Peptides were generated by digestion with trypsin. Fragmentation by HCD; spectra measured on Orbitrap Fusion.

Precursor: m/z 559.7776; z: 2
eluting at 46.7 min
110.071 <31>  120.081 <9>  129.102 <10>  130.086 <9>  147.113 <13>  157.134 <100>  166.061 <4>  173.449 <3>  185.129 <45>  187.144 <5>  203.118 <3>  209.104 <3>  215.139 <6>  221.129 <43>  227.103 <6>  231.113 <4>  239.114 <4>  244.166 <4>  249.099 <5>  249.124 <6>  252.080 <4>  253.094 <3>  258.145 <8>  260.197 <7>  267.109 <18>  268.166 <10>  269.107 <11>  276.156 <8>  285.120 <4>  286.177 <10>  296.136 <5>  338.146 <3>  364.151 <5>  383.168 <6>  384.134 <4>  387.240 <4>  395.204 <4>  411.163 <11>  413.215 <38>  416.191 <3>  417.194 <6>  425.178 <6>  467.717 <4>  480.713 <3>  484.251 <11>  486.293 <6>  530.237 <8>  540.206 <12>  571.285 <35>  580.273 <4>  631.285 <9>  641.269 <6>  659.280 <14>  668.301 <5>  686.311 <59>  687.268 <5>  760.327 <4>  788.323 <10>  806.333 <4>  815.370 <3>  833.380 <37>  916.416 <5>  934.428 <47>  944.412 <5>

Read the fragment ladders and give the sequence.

Neutral precursor mass: 1117.541 Da, from m/z 559.7776 at charge 2+.

We read the y series from the C-terminus, starting from water plus a proton (19.018):
y1 147.113: +128.095 = K
y2 276.156: +129.043 = E
y3 413.215: +137.059 = H
y4 484.251: +71.036 = A
y5 571.285: +87.034 = S
y6 686.311: +115.026 = D
y7 833.380: +147.069 = F
y8 934.428: +101.048 = T
Last y ion to whole peptide (MH+): 184.12 = a mass that would fit A + L/I

b-ion ladder, read starting at the N-terminus, from a single proton (1.007):
b2 185.129: +184.122 = a mass that would fit A + L/I
b3 286.177: +101.048 = T

What the steps support is <gap 184.122>TFDSAHEK; they leave the rest open.

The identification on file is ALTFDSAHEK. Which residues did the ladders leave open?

184.122 Da is AL, whose residues add up to 184.121.
The peptide's calculated mass is 1117.540 Da.

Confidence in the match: 99%
Labelled peaks: Imm-H (110.071) | Imm-F (120.081) | y1-H2O+ (129.102) | y1-NH3+ (130.086) | y1+ (147.113) | a2+ (157.134) | b2+ (185.129) | internal LT-CO (187.144) | internal AH (209.104) | internal LT (215.139) | internal TF-CO (221.129) | internal TF-H2O (231.113) | internal HE-CO (239.114) | internal HE-H2O (249.099) | internal TF (249.124) | y2-H2O+ (258.145) | internal HE (267.109) | b3-H2O+ (268.166) | y2+ (276.156) | b3+ (286.177) | internal SAH (296.136) | internal AHE (338.146) | internal TFD (364.151) | y3-H2O+ (395.204) | internal DSAH (411.163) | y3+ (413.215) | y7++ (417.194) | internal SAHE (425.178) | y8++ (467.717) | y4+ (484.251) | y5+ (571.285) | y6-H2O+ (668.301) | y6+ (686.311) | y7-H2O+ (815.370) | y7+ (833.380) | y8-H2O+ (916.416) | y8+ (934.428)